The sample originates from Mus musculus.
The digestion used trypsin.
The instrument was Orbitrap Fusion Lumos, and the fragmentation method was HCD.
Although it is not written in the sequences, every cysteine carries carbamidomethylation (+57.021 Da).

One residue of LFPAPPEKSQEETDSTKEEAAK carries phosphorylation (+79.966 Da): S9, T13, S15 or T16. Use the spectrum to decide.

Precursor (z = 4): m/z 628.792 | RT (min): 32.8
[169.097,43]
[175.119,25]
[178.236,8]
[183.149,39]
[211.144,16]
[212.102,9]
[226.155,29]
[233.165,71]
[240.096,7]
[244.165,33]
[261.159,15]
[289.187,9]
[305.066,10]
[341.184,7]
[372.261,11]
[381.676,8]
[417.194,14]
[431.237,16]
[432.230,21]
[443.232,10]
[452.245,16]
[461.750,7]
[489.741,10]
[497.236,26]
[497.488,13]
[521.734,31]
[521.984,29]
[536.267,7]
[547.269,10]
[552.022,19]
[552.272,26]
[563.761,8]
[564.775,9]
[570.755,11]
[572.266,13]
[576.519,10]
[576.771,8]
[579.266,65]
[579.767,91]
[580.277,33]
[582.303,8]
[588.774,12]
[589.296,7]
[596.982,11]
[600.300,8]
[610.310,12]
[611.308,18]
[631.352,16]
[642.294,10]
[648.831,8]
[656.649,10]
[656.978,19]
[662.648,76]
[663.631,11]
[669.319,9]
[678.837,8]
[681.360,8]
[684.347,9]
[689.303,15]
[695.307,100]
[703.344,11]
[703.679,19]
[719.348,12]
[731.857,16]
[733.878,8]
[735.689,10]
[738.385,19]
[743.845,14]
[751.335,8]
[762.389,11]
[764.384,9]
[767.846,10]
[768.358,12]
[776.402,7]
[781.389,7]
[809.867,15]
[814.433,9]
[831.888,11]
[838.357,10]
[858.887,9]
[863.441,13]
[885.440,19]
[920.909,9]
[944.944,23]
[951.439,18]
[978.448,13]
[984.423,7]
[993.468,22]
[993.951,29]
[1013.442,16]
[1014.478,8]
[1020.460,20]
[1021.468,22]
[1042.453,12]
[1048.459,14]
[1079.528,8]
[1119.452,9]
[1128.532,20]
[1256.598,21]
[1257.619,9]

Localized to S9: LFPAPPEKS(ph)QEETDSTKEEAAK. Fits S9, not T13: y12++ at 669.319 and y10+ at 1079.528. ion(s): y9++ at 489.741, y12++ at 669.319 and y8+ at 863.441 | fits: S9 | does not fit: S15. What is seen for y9++ at 489.741, y12++ at 669.319 and y8+ at 863.441 fits S9 and does not fit T16.

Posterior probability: 0.95
Matched peaks: 233.165 [a2+], 261.159 [b2+], 289.187 [y3+], 432.230 [y8++], 489.741 [y9++], 547.269 [y5+], 579.266 [b10-H2O++], 579.767 [b10-NH3++], 669.319 [y12++], 695.307 [y18+++], 751.335 [y20+++], 767.846 [b13++], 776.402 [y7+], 831.888 [y15-H3PO4++], 863.441 [y8+], 944.944 [y17-H3PO4++], 993.468 [y18-H3PO4++], 1042.453 [y18++], 1079.528 [y10+]